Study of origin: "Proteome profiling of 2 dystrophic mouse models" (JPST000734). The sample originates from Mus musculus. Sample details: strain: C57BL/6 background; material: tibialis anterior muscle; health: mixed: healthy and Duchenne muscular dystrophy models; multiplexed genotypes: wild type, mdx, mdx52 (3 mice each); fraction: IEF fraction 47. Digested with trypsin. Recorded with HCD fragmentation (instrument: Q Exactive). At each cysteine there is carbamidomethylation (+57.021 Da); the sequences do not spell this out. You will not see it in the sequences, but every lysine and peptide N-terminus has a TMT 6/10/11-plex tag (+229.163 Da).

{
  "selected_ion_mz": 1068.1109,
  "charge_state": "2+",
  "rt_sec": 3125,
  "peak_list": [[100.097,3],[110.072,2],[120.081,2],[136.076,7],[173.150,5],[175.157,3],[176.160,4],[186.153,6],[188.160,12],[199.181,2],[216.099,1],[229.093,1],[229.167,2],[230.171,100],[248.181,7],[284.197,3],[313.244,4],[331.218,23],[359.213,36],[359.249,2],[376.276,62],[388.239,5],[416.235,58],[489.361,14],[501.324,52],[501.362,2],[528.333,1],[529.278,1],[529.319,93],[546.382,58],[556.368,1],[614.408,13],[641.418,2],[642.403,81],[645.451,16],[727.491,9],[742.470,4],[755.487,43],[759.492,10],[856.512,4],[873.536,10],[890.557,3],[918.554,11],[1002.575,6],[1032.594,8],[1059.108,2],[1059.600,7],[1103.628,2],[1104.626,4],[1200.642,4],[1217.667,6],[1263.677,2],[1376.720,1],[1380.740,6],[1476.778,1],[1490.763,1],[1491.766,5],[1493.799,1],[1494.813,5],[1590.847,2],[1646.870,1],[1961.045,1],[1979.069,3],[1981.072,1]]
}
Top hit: EGLLLYNTENNVGLK
Reliability: very strong
Modified residues: only the fixed ones
Chemical formula: C90[13C]8H161N21[15N]2O29
Precursor mass error: +1.5 ppm
Intensity explained: 90%
Bond coverage: 14 of 14
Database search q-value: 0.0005
Protein's organism: Mus musculus
Order not shown by the fragments: none
Peak annotations:
y1: 376.276
y2: 489.361
y3: 546.382
y4: 645.451
y5: 759.492
y6: 873.536
y7: 1002.575
y8: 1103.628
y9: 1217.667
y10: 1380.740
b1: 359.213
b2: 416.235
b3: 529.319
b4: 642.403
b5: 755.487
b6: 918.554
b7: 1032.594
b10: 1376.720
b11: 1490.763
b13: 1646.870
y1-NH3: 359.249
y5-NH3: 742.470
y6-NH3: 856.512
y9-NH3: 1200.642
a1: 331.218
a2: 388.239
a3: 501.324
a4: 614.408
a5: 727.491
a6: 890.557
precursor-H2O++: 1059.108
precursor-NH3++: 1059.600
internal-NT: 216.099
internal-NN: 229.093
internal-GLL: 284.197
imm. Y: 136.076
cleaved tag: 230.171